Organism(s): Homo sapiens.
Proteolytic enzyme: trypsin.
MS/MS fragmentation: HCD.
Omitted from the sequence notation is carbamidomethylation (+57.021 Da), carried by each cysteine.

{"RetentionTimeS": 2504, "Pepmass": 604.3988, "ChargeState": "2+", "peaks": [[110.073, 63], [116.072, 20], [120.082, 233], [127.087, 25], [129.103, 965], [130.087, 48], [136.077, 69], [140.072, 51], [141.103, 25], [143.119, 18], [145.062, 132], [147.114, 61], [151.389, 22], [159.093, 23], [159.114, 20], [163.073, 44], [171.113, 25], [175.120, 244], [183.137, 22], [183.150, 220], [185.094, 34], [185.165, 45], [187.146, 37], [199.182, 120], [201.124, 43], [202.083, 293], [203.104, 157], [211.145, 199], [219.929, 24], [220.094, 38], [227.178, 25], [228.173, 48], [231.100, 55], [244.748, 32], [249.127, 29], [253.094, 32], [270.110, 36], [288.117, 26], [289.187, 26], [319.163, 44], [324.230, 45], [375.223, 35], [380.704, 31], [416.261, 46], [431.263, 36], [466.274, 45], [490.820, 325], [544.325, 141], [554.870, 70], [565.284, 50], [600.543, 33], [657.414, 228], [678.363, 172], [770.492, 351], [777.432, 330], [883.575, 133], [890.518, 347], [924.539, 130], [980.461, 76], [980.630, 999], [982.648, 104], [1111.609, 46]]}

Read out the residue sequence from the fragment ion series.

The precursor sits at m/z 604.3988 with charge 2+, so the neutral mass is 1206.783 Da.

y ions read from the C-terminal end; the starting point is water plus a proton (19.018):
y1 175.120: +156.102 = R
y3 416.261: +241.141 = a gap that may be L/I + Q (this step gives no order)
y4 544.325: +128.064 = Q
y5 657.414: +113.089 = L/I
y6 770.492: +113.078 = L/I
y7 883.575: +113.083 = L/I
y8 980.630: +97.055 = P
Whole peptide (MH+) minus the last y ion: 227.16 = a gap that may be K + V (this step gives no order)

These singly charged ions give only part of the sequence: [227.16]PLLLQ[241.141]R. Read L as L or I.

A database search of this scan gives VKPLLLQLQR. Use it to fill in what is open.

227.16 = VK (calculated 227.163)
241.141 = LQ (calculated 241.143)
The whole peptide comes to 1206.781 Da, against 1206.783 measured.

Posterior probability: 0.99
What each peak is: 175.120 [y1], 211.145 [b2-NH3], 228.173 [b2], 324.230 [b6-NH3 2+], 416.261 [y3], 490.820 [y8 2+], 544.325 [y4], 554.870 [y9 2+], 657.414 [y5], 770.492 [y6], 883.575 [y7], 980.630 [y8]